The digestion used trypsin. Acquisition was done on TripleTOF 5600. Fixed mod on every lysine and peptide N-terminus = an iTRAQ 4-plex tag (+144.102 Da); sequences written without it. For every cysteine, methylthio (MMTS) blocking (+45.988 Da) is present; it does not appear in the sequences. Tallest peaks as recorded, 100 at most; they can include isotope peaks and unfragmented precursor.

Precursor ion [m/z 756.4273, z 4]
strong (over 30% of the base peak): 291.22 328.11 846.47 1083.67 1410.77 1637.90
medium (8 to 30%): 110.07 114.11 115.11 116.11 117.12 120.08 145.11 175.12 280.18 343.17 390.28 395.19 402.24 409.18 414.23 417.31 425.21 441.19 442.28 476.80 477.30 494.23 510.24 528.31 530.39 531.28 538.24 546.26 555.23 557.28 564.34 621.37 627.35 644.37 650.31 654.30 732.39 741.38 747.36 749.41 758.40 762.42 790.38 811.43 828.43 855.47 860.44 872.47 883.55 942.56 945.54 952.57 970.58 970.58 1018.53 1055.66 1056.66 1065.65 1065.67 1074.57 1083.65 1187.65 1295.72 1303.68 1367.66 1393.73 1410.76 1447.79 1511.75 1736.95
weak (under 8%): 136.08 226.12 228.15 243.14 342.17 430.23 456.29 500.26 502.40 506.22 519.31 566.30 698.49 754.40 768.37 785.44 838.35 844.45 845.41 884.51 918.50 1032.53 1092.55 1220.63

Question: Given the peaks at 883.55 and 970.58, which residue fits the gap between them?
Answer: The peaks are 87.03 apart, matching serine (S) with residue mass 87.03.

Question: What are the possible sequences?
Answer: KIPAGQSLPDDINVVIEVPQGSSVK
Reliability: 99%

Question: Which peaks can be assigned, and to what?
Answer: y1 at 291.22, y2 at 390.28, y4 at 564.34, y5 at 621.37, y6 at 749.41, y7 at 846.47, y8 at 945.54, y9 at 1074.57, y10 at 1187.65, y24++ at 1303.68, b1 at 417.31, b2 at 530.39, b4 at 698.49, b6 at 883.55, b6++ at 442.28, b7 at 970.58, b8 at 1083.67, b11 at 1410.77, b12++ at 762.42, b13 at 1637.90, b14 at 1736.95, b15++ at 918.50, y6-NH3 at 732.39, y15-H2O++ at 855.47, y18-NH3++ at 1018.53, b7-H2O at 952.57, b7-H2O++ at 476.80, b8-H2O at 1065.67, b11-NH3 at 1393.73, a2 at 502.40, int. PAG at 226.12, int. PDD at 328.11, int. LPDD at 441.19, int. PDDIN at 555.23, int. PDDINV at 654.30, tag reporter at 114.11, tag reporter at 115.11, tag reporter at 116.11, tag reporter at 117.12